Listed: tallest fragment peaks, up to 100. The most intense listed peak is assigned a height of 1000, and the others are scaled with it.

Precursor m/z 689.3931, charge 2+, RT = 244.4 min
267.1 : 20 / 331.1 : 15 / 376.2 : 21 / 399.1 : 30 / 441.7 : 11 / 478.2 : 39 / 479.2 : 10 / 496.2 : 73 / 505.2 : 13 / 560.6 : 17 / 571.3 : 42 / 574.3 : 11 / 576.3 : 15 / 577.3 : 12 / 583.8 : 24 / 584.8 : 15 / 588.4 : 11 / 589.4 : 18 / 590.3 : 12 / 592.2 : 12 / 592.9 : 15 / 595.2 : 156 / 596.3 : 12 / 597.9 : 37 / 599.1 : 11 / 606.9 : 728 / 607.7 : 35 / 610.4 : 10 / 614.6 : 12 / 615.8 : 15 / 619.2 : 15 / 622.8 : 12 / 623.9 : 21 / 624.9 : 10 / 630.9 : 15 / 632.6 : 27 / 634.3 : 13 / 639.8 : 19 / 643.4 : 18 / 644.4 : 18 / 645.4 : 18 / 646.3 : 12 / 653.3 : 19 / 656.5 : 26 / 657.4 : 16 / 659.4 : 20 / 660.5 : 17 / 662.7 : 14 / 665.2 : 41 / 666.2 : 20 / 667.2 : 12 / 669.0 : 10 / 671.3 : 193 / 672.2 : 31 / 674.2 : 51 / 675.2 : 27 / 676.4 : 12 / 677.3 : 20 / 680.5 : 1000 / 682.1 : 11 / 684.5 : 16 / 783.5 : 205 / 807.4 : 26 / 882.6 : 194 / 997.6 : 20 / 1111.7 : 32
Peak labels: 496.2 is y4, 595.2 is y5 +V, 807.4 is y7 +LV, 571.3 is b3 +[TMT6plex]-DII, 783.5 is b5 +LV, 882.6 is b6 +V, 997.6 is b7 +D, 1111.7 is b8 +N, 478.2 is y4-H2O, 656.5 is a4, 680.5 is prec-H2O++, 596.3 is y5 13C
Peptide matches: {"[TMT6plex]-DIILVVDNTF": "99%"}
Modifications: a TMT 6/10/11-plex tag on the N-terminus; Elemental formula: C61[13C]4H105N12[15N]O19; Calculated mass: 1376.7754 Da; Mass error: -2.7 ppm; Cleavages seen: 5 of 9; Termini: one end was not made by the enzyme; Residues the ladder does not order: D1-I3, L4-V5, T9-F10

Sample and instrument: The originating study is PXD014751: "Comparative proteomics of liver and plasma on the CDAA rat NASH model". The biological source of the sample is Rattus norvegicus. Recorded for this sample: strain: Han Wistar (RjHan:WI); time: 12 weeks on diet; diet: CDAA and CSAA animals mixed in one TMT plex. Protein digestion was performed with trypsin. Precursors were fragmented using CID; instrument: Orbitrap Fusion Lumos. Expect fragment mass errors of up to 0.5 m/z.